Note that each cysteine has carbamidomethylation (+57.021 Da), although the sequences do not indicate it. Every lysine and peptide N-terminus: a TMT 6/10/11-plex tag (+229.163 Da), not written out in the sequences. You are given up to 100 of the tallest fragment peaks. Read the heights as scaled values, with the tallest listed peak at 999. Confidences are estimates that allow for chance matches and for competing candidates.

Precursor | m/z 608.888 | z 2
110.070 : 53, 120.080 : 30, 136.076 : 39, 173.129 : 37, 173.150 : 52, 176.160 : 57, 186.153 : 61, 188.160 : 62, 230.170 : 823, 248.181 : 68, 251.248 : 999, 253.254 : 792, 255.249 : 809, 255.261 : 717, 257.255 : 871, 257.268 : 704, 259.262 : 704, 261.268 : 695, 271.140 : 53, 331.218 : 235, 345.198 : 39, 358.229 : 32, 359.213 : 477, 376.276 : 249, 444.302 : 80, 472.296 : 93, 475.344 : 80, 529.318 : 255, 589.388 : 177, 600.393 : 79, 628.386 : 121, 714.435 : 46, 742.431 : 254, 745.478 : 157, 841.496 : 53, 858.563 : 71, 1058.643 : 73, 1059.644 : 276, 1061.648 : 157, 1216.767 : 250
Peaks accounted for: 376.276 = y1 +K | 475.344 = y2 +V | 589.388 = y3 +N | 745.478 = y5 +GV | 858.563 = y6 +I | 359.213 = b1 +E | 472.296 = b2 +I | 529.318 = b3 +G | 628.386 = b4 +V | 742.431 = b5 +N | 841.496 = b6 +V | 331.218 = a1 | 444.302 = a2 | 600.393 = a4 | 714.435 = a5 | 1216.767 = precursor | 271.140 = GVN internal | 230.170 = cleaved tag
Possible peptides: {"EIGVNVK": "very high, 99%"}
PTMs: only the fixed ones | Chemical formula: C49[13C]8H99N11[15N]2O15 | Calculated mass: 1215.7593 Da | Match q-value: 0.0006 | Protein: Adenosine kinase (MGAL_10B025993, A0A8B6EPD4) | Species: Mytilus galloprovincialis | Observed mass: 1215.761 Da

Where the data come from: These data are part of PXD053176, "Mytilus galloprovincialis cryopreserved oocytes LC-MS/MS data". The sample was obtained from Mytilus galloprovincialis. The sample: material: oocytes; multiplexed conditions: seawater control, DMSO 1.5 M, ethylene glycol 1.5 M, each cryoprotectant with flash freezing or monitored slow freezing; fraction: 4. For digestion, trypsin was used. Measurements were performed with LTQ Orbitrap Elite as the instrument.